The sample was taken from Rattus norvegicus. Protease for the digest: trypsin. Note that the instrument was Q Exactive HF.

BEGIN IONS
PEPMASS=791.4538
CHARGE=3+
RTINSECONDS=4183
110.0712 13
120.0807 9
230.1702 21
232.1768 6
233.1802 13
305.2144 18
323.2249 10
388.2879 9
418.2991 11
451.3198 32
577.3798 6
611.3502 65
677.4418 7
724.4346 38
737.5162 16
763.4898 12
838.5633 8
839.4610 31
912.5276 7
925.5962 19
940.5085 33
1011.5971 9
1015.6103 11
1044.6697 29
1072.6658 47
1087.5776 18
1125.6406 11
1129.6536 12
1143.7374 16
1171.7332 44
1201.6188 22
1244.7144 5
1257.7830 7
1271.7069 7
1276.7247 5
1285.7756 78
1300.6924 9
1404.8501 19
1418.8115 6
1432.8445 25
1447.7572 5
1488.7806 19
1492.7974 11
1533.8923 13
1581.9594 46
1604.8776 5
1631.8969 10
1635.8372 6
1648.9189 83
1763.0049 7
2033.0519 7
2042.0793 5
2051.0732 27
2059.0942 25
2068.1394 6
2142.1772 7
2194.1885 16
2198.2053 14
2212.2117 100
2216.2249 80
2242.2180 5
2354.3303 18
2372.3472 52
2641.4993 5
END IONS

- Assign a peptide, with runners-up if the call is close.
  (+304.21)-K(+304.21)TSFVNFTDIC(+57.02)K(+304.21)
Certainty: high

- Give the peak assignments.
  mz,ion
451.3198,y1
611.3502,y2
724.4346,y3
839.4610,y4
940.5085,y5
1087.5776,y6
1201.6188,y7
1300.6924,y8
1447.7572,y9
1635.8372,y11
737.5162,b1
838.5633,b2
925.5962,b3
1072.6658,b4
1171.7332,b5
1285.7756,b6
1432.8445,b7
1533.8923,b8
1648.9189,b9
1631.8969,b9-NH3
1044.6697,a4
1143.7374,a5
1257.7830,a6
1404.8501,a7
2372.3472,precursor
120.0807,Imm-F
305.2144,cleaved tag

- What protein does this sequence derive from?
  Eukaryotic translation initiation factor 2 subunit 2 (Eif2s2, A6KI11), residues 216 to 227.

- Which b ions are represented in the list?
  b1, b2, b3, b4, b5, b6, b7, b8 and b9.